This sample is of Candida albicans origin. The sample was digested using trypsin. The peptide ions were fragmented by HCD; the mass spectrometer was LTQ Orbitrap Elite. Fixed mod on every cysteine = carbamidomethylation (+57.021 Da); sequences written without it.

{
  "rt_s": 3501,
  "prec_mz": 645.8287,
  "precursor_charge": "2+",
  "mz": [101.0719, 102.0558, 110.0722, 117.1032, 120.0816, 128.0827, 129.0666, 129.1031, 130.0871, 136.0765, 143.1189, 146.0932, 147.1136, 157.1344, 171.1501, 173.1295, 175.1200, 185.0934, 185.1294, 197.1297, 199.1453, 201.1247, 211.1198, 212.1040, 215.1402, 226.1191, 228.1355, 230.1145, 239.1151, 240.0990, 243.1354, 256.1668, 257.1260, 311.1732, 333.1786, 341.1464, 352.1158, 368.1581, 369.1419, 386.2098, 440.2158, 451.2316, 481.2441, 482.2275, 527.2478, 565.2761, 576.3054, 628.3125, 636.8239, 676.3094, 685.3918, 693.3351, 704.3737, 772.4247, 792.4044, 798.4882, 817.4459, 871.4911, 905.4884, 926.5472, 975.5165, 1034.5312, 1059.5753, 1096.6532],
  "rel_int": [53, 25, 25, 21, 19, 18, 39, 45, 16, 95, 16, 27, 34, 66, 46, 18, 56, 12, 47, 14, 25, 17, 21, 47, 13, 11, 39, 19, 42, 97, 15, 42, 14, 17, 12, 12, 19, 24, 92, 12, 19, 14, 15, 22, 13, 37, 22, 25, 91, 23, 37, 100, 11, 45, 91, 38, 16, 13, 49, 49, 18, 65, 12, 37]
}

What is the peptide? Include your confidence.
{"QQELVQNFER": 0.99}

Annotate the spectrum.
{"y5": 693.3351, "b2-NH3": 240.0990, "b3-NH3": 369.1419, "p-H2O++": 636.8239, "y6": 792.4044, "y8": 1034.5312, "y1": 175.1200, "a1": 101.0719, "y7": 905.4884, "b2-H2O": 239.1151, "internal VQ": 228.1355, "y4": 565.2761, "E immonium": 102.0558, "b3-H2O": 368.1581, "y5-NH3": 676.3094, "b4-NH3": 482.2275, "F immonium": 120.0816, "b4-H2O": 481.2441, "internal EL": 243.1354, "y3": 451.2316, "b2": 257.1260, "internal EL-CO": 215.1402}
Likely also present: ALESALQGSVGEK [z=2] - y1 147.1136, b2 185.1294, y3 333.1786, y6 576.3054, y8 817.4459, y10 975.5165